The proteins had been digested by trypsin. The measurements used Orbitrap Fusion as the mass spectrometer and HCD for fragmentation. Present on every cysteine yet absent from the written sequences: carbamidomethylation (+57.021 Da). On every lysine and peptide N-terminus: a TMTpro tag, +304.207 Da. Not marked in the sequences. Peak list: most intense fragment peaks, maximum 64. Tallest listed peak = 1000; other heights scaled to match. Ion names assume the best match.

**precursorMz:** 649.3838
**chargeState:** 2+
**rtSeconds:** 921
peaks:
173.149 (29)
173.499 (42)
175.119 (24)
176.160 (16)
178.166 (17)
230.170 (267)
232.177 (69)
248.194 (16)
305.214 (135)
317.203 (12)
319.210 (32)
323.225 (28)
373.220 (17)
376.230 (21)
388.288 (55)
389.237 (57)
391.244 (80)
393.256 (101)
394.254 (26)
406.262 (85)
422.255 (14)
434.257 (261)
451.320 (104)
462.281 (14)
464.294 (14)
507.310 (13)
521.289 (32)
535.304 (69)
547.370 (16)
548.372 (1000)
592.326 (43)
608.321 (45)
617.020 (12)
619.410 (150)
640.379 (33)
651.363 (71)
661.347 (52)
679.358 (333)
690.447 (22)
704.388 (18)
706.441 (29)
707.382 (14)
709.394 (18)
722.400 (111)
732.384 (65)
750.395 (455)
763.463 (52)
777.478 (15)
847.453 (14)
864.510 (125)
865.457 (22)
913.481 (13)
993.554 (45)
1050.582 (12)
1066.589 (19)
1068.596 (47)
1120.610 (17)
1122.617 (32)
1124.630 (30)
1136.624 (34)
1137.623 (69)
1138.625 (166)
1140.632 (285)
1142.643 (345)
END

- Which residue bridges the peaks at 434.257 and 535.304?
  The two peaks differ by 101.047; this matches threonine (T), residue mass 101.048.

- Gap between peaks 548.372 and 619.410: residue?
  With a residue mass of 71.037, alanine (A) matches the gap of 71.038.

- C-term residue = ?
  Residue: lysine (K).

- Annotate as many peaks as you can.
  451.320 (y(1)), 548.372 (y(2)), 619.410 (y(3)), 706.441 (y(4)), 763.463 (y(5)), 864.510 (y(6)), 434.257 (b(1)), 535.304 (b(2)), 592.326 (b(3)), 679.358 (b(4)), 750.395 (b(5)), 847.453 (b(6)), 661.347 (b(4)-H2O), 732.384 (b(5)-H2O), 406.262 (a(1)), 507.310 (a(2)), 651.363 (a(4)), 722.400 (a(5)), 640.379 (prec-H2O++), 305.214 (intact tag)

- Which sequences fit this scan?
  ETGSAPK
ID confidence: very strong, 99%
Competing matches: none in contention

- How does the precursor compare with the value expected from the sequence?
  Error in ppm: -0.3 (calculated m/z 649.3840).